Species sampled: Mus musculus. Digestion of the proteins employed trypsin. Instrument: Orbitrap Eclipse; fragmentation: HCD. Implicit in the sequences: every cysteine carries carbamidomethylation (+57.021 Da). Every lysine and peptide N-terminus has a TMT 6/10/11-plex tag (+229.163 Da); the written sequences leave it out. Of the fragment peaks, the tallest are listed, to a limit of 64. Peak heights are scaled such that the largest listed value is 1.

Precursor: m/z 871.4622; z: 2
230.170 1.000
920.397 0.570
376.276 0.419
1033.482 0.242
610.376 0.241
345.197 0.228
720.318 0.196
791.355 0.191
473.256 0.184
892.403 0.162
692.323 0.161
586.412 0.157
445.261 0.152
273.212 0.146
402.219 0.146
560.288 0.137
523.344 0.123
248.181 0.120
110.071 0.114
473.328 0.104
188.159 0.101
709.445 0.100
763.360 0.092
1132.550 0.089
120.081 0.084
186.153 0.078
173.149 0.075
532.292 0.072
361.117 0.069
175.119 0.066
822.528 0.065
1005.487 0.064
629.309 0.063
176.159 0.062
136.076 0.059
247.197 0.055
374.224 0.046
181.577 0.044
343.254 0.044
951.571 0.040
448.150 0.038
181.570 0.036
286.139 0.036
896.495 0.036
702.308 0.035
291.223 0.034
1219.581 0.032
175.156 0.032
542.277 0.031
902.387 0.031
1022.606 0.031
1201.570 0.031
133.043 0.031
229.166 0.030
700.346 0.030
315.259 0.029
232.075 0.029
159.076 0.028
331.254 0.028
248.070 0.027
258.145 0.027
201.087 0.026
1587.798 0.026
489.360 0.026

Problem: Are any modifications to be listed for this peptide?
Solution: No reportable modification.

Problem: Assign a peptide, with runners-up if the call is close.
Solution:
- DGASCAELVSFK (prob. 99%)

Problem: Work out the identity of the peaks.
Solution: {"imm. F": 120.081, "imm. C(cam)": 133.043, "internal-AS": 159.076, "internal-AE": 201.087, "intact tag": 230.170, "internal-CA": 232.075, "internal-SC": 248.070, "b1": 345.197, "internal-CAE": 361.117, "a2": 374.224, "y1": 376.276, "b2": 402.219, "a3": 445.261, "internal-SCAE": 448.150, "b3": 473.256, "y2": 523.344, "a4": 532.292, "b4-H2O": 542.277, "b4": 560.288, "y3": 610.376, "a5": 692.323, "b5-H2O": 702.308, "y4": 709.445, "b5": 720.318, "a6": 763.360, "b6": 791.355, "y5": 822.528, "a7": 892.403, "b7-H2O": 902.387, "b7": 920.397, "y6": 951.571, "a8": 1005.487, "y7": 1022.606, "b8": 1033.482, "b9": 1132.550, "b10-H2O": 1201.570, "b10": 1219.581}

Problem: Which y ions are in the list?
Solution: y1, y2, y3, y4, y5, y6 and y7.

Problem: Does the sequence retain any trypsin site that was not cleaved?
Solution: The peptide contains none.

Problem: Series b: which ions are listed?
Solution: b1, b2, b3, b4, b5, b6, b7, b8, b9 and b10.